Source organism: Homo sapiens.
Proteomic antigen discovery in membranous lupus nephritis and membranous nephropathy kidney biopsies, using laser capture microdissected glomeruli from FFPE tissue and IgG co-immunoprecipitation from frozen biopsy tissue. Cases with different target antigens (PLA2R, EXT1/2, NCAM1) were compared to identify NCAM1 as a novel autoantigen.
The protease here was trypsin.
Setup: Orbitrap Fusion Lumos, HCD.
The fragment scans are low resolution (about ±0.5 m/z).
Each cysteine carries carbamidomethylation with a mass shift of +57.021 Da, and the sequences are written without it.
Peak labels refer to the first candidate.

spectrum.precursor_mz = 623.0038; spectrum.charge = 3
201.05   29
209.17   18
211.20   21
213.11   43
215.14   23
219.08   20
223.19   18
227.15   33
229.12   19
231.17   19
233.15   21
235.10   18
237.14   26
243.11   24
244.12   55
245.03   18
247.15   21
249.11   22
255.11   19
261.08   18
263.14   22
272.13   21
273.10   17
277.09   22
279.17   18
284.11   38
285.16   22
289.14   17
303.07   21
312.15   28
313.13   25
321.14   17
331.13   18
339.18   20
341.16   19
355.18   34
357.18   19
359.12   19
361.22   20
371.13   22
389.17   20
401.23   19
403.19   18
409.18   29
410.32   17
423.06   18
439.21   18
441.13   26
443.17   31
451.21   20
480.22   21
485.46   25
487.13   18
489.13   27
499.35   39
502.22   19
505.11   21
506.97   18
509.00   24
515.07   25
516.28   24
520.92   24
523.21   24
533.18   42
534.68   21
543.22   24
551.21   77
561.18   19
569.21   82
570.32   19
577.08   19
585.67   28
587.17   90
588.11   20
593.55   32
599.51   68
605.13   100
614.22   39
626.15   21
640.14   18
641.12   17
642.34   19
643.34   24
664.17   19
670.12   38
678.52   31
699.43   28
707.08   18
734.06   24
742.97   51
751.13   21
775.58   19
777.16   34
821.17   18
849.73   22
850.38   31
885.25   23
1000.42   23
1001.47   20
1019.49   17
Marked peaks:
* 569.21 = b6
* 551.21 = b6-H2O
* 599.51 = y16 3+
* 244.12 = y2
* 742.97 = y13 2+
* 499.35 = y4
* 284.11 = b3
* 850.38 = y15 2+
* 678.52 = y12 2+
* 699.43 = y6
* 339.18 = y3-H2O
* 357.18 = y3
* 570.32 = b6 M+1
First choice: APDVEGQGLDWSLK[Methyl]IPK
Posterior probability: 0.85
Calculated mass: 1865.9887 Da | Bond coverage: 10 of 16 | Species: Homo sapiens | Residues the ladder does not order: Q7-W11, S12-L13, P16-K17